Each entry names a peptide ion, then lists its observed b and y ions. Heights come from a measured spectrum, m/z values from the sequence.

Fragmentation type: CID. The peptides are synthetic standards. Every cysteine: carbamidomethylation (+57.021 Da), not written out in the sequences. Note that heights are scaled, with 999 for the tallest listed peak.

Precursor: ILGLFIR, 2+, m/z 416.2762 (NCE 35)
mz[718.461]=60 [y6]
mz[657.433]=10 [b6]
mz[605.377]=999 [y5]
mz[548.355]=30 [y4]
mz[544.349]=10 [b5]
mz[435.271]=130 [y3]
mz[397.281]=80 [b4]
mz[359.734]=20 [y6 2+]
mz[288.203]=20 [y2]
mz[284.197]=30 [b3]
mz[227.175]=380 [b2]
mz[175.119]=40 [y1]

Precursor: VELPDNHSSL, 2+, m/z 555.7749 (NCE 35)
mz[1011.474]=10 [y9]
mz[979.448]=20 [b9]
mz[892.416]=20 [b8]
mz[882.432]=390 [y8]
mz[805.384]=20 [b7]
mz[769.348]=999 [y7]
mz[672.295]=20 [y6]
mz[506.241]=30 [y9 2+]
mz[490.228]=190 [b9 2+]
mz[446.712]=10 [b8 2+]
mz[443.225]=20 [y4]
mz[441.719]=619 [y8 2+]
mz[385.177]=60 [y7 2+]
mz[342.202]=280 [b3]
mz[229.118]=539 [b2]
mz[219.134]=20 [y2]

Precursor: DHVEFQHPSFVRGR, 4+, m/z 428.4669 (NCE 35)
mz[756.331]=70 [b6]
mz[680.349]=30 [y11 2+]
mz[628.273]=30 [b5]
mz[615.828]=130 [y10 2+]
mz[542.294]=50 [y9 2+]
mz[487.310]=390 [y4]
mz[481.204]=40 [b4]
mz[478.265]=150 [y8 2+]
mz[453.902]=60 [y11 3+]
mz[447.199]=40 [b7 2+]
mz[441.875]=20 [b11 3+]
mz[410.888]=220 [y10 3+]
mz[409.735]=999 [y7 2+]
mz[408.853]=20 [b10 3+]
mz[361.865]=20 [y9 3+]
mz[361.209]=20 [y6 2+]
mz[352.162]=50 [b3]
mz[319.179]=60 [y8 3+]
mz[273.493]=50 [y7 3+]
mz[253.093]=180 [b2]

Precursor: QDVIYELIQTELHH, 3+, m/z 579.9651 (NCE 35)
mz[990.537]=20 [y8]
mz[974.519]=10 [b8]
mz[877.453]=100 [y7]
mz[861.435]=809 [b7]
mz[805.415]=80 [y13 2+]
mz[791.909]=40 [b13 2+]
mz[764.369]=390 [y6]
mz[748.351]=260 [b6]
mz[747.901]=330 [y12 2+]
mz[698.367]=410 [y11 2+]
mz[641.825]=999 [y10 2+]
mz[636.310]=360 [y5]
mz[619.309]=40 [b5]
mz[560.293]=220 [y9 2+]
mz[535.262]=140 [y4]
mz[495.772]=200 [y8 2+]
mz[456.245]=20 [b4]
mz[439.230]=310 [y7 2+]
mz[406.220]=110 [y3]
mz[382.688]=120 [y6 2+]
mz[343.161]=30 [b3]
mz[318.659]=50 [y5 2+]
mz[293.136]=40 [y2]
mz[268.135]=40 [y4 2+]
mz[244.093]=40 [b2]

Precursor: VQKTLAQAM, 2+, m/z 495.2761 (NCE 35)
mz[890.476]=77 [y8]
mz[840.494]=285 [b8]
mz[769.457]=472 [b7]
mz[762.418]=999 [y7]
mz[641.398]=252 [b6]
mz[634.323]=220 [y6]
mz[570.361]=296 [b5]
mz[533.275]=44 [y5]
mz[457.277]=66 [b4]
mz[445.742]=187 [y8 2+]
mz[420.751]=823 [b8 2+]
mz[420.191]=384 [y4]
mz[385.232]=66 [b7 2+]
mz[381.713]=44 [y7 2+]
mz[356.229]=110 [b3]
mz[349.154]=121 [y3]
mz[321.203]=22 [b6 2+]
mz[285.684]=11 [b5 2+]
mz[229.142]=44 [b4 2+]
mz[228.134]=373 [b2]
mz[221.095]=274 [y2]
mz[150.058]=121 [y1]

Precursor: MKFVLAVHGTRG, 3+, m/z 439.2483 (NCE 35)
mz[810.458]=30 [y8]
mz[789.469]=30 [b7]
mz[697.374]=40 [y7]
mz[690.401]=20 [b6]
mz[626.337]=40 [y6]
mz[619.364]=40 [b5]
mz[592.849]=150 [y11 2+]
mz[528.801]=999 [y10 2+]
mz[527.268]=160 [y5]
mz[506.280]=10 [b4]
mz[463.768]=40 [b8 2+]
mz[455.267]=180 [y9 2+]
mz[407.211]=70 [b3]
mz[405.733]=170 [y8 2+]
mz[395.238]=130 [b7 2+]
mz[390.210]=190 [y4]
mz[349.191]=40 [y7 2+]
mz[333.188]=10 [y3]
mz[313.672]=30 [y6 2+]
mz[264.138]=110 [y5 2+]
mz[260.143]=100 [b2]
mz[167.098]=20 [y3 2+]

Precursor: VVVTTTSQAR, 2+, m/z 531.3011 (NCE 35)
mz[887.483]=50 [b9]
mz[863.458]=999 [y8]
mz[816.446]=100 [b8]
mz[764.390]=709 [y7]
mz[688.388]=30 [b7]
mz[663.342]=350 [y6]
mz[601.356]=90 [b6]
mz[562.294]=350 [y5]
mz[500.308]=120 [b5]
mz[481.767]=10 [y9 2+]
mz[461.247]=280 [y4]
mz[432.233]=230 [y8 2+]
mz[399.260]=160 [b4]
mz[374.215]=120 [y3]
mz[298.213]=190 [b3]
mz[246.156]=150 [y2]
mz[199.144]=360 [b2]
mz[175.119]=40 [y1]

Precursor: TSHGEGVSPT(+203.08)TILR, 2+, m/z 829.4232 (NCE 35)
mz[1483.728]=20 [b13]
mz[1332.701]=150 [y11]
mz[1275.679]=70 [y10]
mz[1146.636]=240 [y9]
mz[1089.615]=40 [y8]
mz[990.547]=250 [y7]
mz[903.515]=20 [y6]
mz[806.462]=40 [y5]
mz[778.899]=40 [y13 2+]
mz[755.332]=140 [b8]
mz[742.367]=40 [b13 2+]
mz[735.383]=999 [y12 2+]
mz[685.825]=10 [b12 2+]
mz[668.300]=380 [b7]
mz[569.231]=70 [b6]
mz[512.210]=240 [b5]
mz[502.335]=20 [y4]
mz[495.777]=10 [y7 2+]
mz[426.696]=20 [b9 2+]
mz[401.287]=30 [y3]
mz[383.167]=50 [b4]
mz[326.146]=70 [b3]
mz[288.203]=20 [y2]